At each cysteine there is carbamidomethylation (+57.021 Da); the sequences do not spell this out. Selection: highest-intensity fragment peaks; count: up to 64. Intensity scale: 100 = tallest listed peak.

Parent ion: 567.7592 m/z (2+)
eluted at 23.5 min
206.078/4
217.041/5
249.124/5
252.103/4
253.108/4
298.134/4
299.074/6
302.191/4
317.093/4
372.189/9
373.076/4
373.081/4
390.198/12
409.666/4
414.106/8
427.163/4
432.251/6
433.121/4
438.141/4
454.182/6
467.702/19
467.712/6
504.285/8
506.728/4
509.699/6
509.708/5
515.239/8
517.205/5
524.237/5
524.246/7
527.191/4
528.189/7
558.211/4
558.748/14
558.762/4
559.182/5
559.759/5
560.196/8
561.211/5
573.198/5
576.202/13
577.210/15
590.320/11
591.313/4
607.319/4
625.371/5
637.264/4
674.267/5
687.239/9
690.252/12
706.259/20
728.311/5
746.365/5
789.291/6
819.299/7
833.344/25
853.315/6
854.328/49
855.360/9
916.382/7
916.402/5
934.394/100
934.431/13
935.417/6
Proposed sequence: SITY[+79.9663]SLENK, 99%
PTMs: phosphorylation on Y4 | Molecular formula: C46H76N11O20P | Calculated monoisotopic mass: 1133.5006 Da | Backbone bonds with an ion: 5 of 8 | Organism: Homo sapiens | Observed mass: 1133.504 Da | Order not shown by the fragments: S5-L6, E7-K9
Annotated peaks: 390.20 is y(3), 590.32 is y(5), 833.34 is y(6), 934.39 is y(7), 467.70 is y(7)^2, 524.25 is y(8)^2, 372.19 is y(3)-H2O, 916.38 is y(7)-H2O, 515.24 is y(8)-H2O^2, 527.19 is b(4)-H2O, 558.75 is parent-H2O^2, 573.20 is internal Y[+79.9663]SLE

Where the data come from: Sample from Homo sapiens. Protein cleavage by trypsin.